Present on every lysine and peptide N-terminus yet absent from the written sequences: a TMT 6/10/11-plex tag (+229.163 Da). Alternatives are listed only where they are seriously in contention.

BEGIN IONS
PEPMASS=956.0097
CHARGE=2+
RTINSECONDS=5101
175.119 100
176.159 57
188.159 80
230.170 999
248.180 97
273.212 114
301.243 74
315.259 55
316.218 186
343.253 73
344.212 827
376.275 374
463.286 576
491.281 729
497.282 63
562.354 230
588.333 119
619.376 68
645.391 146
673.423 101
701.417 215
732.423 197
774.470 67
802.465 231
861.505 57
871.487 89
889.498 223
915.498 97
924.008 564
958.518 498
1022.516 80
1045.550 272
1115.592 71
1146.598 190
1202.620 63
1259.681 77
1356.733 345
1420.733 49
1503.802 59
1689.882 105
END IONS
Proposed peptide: NFPLTSPESM[+15.9949]WK (prob. 99%)
Modifications: oxidation on M10
Elemental formula: C82[13C]8H137N17[15N]2O24S
Theoretical neutral mass: 1910.0014 Da
Explained intensity: 89%
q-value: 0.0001
Observed mass: 1910.005 Da
Order not shown by the fragments: P7-E8
Identified fragments: intact tag (230.170), a1 (316.218), b1 (344.212), y1 (376.275), a2 (463.286), b2 (491.281), y2 (562.354), b3 (588.333), y3-CH4SO (645.391), a4 (673.423), b4 (701.417), y4-CH4SO (732.423), a5 (774.470), b5 (802.465), a6 (861.505), b6-H2O (871.487), b6 (889.498), precursor-CH4SO++ (924.008), y6-CH4SO (958.518), y6 (1022.516), y7-CH4SO (1045.550), b8 (1115.592), y8-CH4SO (1146.598), b9 (1202.620), y9-CH4SO (1259.681), y10-CH4SO (1356.733), y10 (1420.733), y11-CH4SO (1503.802)

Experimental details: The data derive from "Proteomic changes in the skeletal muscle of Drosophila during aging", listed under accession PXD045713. organism=Drosophila melanogaster. Recorded for this sample: run type: fraction series; strain: w1118; material: thorax (skeletal muscle), male; mixed conditions: age 1 week and 8 weeks; fraction: 6. Digestion enzyme: trypsin. Acquisition: HCD on Orbitrap Fusion.